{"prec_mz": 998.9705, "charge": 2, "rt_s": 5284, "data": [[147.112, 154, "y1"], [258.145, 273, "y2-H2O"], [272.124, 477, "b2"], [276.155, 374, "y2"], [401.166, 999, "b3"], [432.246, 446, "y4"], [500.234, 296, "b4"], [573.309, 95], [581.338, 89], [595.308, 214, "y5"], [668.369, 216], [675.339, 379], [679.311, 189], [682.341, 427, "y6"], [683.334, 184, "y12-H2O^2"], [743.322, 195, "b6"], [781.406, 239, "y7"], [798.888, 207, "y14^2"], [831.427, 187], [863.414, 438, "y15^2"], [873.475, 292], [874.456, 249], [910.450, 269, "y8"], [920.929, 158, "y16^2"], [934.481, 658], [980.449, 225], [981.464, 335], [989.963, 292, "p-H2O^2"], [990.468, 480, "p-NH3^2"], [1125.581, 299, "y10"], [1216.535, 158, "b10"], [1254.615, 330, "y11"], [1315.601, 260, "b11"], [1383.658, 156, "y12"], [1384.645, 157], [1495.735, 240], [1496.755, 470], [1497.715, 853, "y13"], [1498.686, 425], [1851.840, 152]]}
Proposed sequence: [+57.0215]-VDEVNEESKEVSYGVEK
Chance of being right: 80%

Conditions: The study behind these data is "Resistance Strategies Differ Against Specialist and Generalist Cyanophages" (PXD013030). Sample conditions: organism: Synechococcus; treatment: cyanophage infection. Digestion: trypsin. Data were collected with HCD fragmentation on Q Exactive.